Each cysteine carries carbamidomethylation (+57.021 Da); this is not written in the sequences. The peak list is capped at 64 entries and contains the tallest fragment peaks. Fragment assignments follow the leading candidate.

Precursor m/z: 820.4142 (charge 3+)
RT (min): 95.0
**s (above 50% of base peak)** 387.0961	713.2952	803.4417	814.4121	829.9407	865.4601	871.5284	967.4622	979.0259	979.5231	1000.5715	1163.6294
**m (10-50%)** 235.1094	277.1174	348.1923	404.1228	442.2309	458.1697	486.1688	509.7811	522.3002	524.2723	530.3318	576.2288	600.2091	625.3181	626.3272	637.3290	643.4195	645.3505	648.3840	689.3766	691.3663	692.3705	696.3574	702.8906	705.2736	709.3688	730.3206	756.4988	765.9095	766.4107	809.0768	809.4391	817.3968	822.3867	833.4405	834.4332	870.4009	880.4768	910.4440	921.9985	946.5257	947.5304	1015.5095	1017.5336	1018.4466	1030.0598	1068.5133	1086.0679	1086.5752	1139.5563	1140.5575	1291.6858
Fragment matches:
524.2723: y4
625.3181: y5 +T
696.3574: y6 +A
809.4391: y7 +L
880.4768: y8 +A
1017.5336: y9 +H
709.3688: y13++
765.9095: y14++ +I
829.9407: y15++ +Q
865.4601: y16++ +A
921.9985: y17++ +I
979.0259: y18++ +N
730.3206: b6
713.2952: b6-NH3
817.3968: b15-NH3++
814.4121: precursor-H2O+++
442.2309: int AQIE
979.5231: y18++ iso1
Top candidate: RCDANIAQIEASIHALATTFEK [0.99]
Calculated monoisotopic mass: 2458.2275 Da
Error: -2.7 ppm
Explained intensity: 35%
Backbone bonds with an ion: 12 of 21
Protein match: B box-type domain-containing protein (XAT740_LOCUS46369, A0A815ZU47)
Position in protein: 183-204
Neutral mass: 2458.221 Da
Probable co-eluting peptide: SFLQYEDILELIR/2 at m/z 819.94, with b2 235.1094, b3 348.1923, y4 530.3318, y6 756.4988, y7 871.5284, y8 1000.5715, y9 1163.6294, y10 1291.6858

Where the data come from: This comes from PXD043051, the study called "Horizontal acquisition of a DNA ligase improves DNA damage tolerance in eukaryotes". Sampled organism(s): Adineta vaga. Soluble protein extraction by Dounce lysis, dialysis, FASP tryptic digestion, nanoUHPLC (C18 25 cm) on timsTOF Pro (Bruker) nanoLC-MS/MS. Protease for the digest: trypsin. Recorded on timsTOF Pro.